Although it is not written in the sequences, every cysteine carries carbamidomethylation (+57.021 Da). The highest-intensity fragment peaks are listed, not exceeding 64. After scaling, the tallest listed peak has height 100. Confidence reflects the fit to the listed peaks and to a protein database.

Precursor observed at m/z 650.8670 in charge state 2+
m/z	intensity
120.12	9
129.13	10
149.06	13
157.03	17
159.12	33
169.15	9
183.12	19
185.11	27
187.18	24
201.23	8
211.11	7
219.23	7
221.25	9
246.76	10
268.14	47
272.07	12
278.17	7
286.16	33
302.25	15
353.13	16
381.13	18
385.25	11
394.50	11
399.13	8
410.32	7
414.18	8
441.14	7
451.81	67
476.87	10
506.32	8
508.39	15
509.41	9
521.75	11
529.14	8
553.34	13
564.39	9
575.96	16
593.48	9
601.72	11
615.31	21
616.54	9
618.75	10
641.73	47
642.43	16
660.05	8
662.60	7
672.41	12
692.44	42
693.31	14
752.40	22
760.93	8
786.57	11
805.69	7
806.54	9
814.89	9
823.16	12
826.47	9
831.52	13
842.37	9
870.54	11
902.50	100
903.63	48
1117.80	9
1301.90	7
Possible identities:
  LATLPIGAYEPR 0.99
PTMs: none | Elemental formula: C60H97N15O17 | Precursor error: +0.6 ppm | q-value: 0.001 | Precursor neutral mass: 1299.719 Da
Marked peaks: y(2) 272.07, y(4) 564.39, y(6) 692.44, y(8) 902.50, y(8)²⁺ 451.81, y(9)²⁺ 508.39, b(2) 185.11, b(3) 286.16, b(4) 399.13, b(3)-H2O 268.14, a(2) or y(1)-H2O 157.03, parent-H2O²⁺ 641.73, y(6) 13C 693.31, y(8) 13C 903.63

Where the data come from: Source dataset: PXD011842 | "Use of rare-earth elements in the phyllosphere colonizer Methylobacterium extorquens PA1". Source organism: Methylorubrum extorquens PA1. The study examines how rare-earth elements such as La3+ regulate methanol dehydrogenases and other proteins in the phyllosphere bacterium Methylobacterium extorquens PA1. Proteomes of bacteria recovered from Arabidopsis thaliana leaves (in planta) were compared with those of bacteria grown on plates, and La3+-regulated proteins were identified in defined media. Sample conditions: strain: PA1; material: bacterial cells; setting: in planta (Arabidopsis thaliana phyllosphere). Enzyme: trypsin. MS instrument: Orbitrap Fusion | fragmentation: HCD. Expect fragment mass errors of up to 0.5 m/z.